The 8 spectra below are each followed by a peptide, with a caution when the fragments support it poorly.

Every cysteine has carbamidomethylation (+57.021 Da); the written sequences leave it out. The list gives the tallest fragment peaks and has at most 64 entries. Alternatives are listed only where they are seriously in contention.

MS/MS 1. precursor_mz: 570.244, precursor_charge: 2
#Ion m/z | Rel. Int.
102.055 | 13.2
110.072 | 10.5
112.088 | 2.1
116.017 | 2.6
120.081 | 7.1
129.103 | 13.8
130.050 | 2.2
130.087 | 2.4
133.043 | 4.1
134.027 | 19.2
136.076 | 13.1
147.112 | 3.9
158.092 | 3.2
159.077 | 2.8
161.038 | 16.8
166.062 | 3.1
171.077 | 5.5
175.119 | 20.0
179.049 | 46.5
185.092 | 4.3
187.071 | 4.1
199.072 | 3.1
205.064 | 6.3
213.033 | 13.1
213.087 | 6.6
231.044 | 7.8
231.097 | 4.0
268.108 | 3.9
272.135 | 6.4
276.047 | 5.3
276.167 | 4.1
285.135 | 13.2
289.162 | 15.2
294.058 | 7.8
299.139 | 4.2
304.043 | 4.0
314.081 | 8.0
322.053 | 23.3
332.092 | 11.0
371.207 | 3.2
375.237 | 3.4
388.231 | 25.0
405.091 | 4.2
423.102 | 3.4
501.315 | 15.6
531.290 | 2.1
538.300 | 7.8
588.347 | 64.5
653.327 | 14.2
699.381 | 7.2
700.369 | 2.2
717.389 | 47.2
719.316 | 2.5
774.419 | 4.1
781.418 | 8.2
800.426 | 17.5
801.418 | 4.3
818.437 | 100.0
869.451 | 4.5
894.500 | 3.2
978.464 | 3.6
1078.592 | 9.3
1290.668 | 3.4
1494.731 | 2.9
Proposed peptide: unidentified

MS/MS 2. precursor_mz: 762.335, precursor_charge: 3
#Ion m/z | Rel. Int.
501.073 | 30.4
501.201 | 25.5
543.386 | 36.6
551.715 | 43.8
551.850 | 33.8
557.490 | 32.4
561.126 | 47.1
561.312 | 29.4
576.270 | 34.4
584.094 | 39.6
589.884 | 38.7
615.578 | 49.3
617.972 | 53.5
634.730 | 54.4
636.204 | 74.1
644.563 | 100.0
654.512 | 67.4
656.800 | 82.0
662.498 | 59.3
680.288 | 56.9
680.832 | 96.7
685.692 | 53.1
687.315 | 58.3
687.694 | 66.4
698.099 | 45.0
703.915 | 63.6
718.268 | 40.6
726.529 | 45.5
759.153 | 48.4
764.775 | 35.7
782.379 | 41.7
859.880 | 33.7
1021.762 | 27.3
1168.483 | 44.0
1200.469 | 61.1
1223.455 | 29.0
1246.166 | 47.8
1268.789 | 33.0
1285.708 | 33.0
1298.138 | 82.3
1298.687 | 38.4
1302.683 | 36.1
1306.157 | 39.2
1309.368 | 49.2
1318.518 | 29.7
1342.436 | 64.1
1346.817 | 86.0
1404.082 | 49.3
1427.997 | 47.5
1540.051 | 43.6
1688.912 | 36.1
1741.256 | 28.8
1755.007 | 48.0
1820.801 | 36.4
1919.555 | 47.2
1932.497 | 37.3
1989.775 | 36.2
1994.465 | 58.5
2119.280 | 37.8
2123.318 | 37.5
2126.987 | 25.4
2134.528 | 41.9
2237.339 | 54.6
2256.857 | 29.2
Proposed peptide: unknown

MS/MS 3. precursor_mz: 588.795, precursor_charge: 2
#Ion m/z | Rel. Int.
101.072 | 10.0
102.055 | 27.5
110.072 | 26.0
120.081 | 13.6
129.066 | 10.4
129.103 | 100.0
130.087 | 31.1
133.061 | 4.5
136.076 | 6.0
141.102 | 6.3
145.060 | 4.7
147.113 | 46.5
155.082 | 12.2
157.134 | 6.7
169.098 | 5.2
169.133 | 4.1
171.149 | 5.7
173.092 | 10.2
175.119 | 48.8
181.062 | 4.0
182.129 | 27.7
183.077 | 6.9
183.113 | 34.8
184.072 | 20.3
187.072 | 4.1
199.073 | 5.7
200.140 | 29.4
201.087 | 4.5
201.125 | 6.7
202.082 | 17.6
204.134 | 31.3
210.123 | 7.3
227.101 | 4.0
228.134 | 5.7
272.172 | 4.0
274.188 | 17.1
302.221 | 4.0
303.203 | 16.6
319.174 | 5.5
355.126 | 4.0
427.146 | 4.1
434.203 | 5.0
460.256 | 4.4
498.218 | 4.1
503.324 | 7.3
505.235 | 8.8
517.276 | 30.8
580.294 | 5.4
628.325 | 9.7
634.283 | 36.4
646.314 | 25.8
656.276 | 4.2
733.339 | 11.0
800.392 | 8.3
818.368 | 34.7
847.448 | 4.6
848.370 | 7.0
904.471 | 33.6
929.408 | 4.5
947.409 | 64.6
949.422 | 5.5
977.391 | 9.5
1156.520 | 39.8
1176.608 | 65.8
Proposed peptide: GSGAGSEQTVVGK
Certainty: secure
Lower-ranked matches: n/a
Bonds covered: 7 of 12 | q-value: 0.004 | Order taken from the database: G1-S2, S6-V10
Identified fragments: 101.072 -> Imm-Q; 102.055 -> Imm-E; 129.103 -> y1-H2O; 130.087 -> y1-NH3; 145.060 -> b2; 147.113 -> y1; 184.072 -> b3-H2O; 202.082 -> b3; 204.134 -> y2; 303.203 -> y3; 847.448 -> y8; 904.471 -> y9

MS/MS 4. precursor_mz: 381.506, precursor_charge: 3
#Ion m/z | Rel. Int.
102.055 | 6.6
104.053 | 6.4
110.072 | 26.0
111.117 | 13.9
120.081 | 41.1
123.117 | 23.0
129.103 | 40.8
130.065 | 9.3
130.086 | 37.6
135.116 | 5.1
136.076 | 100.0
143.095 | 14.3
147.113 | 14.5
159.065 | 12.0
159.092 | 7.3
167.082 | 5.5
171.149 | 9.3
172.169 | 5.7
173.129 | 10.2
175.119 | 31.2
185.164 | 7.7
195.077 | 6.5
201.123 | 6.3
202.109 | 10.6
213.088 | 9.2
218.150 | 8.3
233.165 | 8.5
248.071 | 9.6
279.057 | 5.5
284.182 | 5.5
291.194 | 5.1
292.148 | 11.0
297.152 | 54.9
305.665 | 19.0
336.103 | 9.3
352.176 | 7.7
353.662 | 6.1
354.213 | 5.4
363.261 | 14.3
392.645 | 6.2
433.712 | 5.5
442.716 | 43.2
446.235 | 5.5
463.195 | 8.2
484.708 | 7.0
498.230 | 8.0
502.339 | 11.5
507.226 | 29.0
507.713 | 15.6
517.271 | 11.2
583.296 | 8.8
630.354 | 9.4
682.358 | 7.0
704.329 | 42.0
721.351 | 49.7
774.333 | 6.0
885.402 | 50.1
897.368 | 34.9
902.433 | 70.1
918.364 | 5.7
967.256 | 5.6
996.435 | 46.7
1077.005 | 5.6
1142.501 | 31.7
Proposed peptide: unassigned

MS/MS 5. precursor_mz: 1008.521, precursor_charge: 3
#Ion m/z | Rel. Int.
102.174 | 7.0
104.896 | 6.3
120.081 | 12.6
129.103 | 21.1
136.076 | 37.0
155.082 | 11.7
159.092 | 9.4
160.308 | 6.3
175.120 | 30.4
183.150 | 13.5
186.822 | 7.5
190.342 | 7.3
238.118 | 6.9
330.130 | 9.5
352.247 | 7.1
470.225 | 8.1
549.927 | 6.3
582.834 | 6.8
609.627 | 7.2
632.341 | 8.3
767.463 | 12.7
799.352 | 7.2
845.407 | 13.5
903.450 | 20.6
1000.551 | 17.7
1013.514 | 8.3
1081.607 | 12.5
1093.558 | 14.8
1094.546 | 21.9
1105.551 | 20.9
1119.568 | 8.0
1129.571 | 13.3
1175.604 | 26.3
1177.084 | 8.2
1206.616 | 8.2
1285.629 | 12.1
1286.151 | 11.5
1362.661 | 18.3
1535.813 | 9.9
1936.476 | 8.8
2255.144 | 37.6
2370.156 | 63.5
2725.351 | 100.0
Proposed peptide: VSLPGTVDGMVQQVYDKLNDSFGTALIR
Certainty: uncertain
Lower-ranked matches: n/a
Identified fragments: 120.081 -> Imm-F; 136.076 -> Imm-Y; 175.120 -> y1; 1093.558 -> y10; 1119.568 -> y20-NH3++; 1177.084 -> y21-NH3++; 1206.616 -> y11; 1285.629 -> y23++; 1362.661 -> y25++; 2255.144 -> y20; 2370.156 -> y21

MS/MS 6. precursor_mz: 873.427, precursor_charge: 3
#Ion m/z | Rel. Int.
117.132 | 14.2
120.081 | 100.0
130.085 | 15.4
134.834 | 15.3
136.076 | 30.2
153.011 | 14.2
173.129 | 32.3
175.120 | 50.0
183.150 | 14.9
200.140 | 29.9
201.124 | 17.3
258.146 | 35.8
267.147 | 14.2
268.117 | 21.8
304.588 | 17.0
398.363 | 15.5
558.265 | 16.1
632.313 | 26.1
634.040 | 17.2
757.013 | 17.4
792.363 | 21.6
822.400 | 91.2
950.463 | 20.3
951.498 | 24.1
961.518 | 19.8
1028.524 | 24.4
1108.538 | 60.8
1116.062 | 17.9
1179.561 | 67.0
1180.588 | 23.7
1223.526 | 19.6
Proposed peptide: SLGLESAFEQYTIAGTQYQENLR
Certainty: probable
Lower-ranked matches: n/a
Bonds covered: 7 of 22 | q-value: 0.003 | Order taken from the database: S1-L2, L4-I13, G15-T16, Y18-L22
Identified fragments: 120.081 -> Imm-F; 136.076 -> Imm-Y; 173.129 -> a2; 175.120 -> y1; 201.124 -> b2; 258.146 -> b3; 822.400 -> y6; 950.463 -> y7; 1108.538 -> y9; 1179.561 -> y10

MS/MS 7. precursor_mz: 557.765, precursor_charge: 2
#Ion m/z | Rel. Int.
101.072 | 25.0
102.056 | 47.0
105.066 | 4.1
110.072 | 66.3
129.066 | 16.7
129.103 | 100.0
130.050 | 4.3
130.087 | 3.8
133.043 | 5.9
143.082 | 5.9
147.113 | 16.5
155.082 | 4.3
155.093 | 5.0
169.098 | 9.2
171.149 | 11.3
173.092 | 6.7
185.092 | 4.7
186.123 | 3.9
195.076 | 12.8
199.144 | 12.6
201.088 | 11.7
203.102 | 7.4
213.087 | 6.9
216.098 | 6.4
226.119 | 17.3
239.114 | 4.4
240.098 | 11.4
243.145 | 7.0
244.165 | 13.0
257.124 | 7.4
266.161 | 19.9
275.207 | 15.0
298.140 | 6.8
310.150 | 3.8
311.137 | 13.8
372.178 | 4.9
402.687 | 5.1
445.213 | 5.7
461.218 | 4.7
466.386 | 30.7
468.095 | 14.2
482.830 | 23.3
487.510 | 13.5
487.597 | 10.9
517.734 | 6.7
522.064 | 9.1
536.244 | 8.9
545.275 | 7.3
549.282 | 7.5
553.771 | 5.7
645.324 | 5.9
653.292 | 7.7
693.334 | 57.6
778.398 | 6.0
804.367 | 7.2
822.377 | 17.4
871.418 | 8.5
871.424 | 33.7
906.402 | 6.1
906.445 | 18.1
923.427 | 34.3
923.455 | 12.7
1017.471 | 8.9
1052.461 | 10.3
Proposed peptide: no reliable match

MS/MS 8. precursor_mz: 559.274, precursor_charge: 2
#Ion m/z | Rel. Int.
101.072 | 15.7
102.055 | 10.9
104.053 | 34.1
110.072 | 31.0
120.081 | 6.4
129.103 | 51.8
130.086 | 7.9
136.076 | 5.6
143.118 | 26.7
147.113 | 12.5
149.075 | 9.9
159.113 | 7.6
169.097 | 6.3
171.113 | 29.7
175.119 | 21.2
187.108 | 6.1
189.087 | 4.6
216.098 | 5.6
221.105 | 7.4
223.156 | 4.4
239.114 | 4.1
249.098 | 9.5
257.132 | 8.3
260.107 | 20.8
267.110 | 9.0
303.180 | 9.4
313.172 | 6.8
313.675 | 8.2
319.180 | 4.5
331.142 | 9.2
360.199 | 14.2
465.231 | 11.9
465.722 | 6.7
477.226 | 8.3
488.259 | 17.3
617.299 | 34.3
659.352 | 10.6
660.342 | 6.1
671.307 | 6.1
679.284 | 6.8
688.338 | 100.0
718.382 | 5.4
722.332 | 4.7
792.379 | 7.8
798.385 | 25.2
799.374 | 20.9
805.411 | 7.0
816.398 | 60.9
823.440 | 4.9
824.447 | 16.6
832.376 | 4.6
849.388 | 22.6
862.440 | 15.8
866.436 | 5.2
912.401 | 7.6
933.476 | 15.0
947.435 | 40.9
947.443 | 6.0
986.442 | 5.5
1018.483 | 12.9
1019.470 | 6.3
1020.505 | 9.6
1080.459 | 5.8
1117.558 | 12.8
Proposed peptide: unassigned

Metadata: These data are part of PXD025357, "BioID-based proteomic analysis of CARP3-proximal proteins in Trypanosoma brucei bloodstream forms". Taxonomy: Trypanosoma brucei. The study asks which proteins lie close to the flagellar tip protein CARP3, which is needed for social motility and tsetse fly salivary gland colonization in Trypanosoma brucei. Proteins were subjected to digestion with trypsin. Which instrument? Q Exactive. These are deconvoluted peaks, so an ion of higher charge, the precursor included, can appear at its 1+ m/z.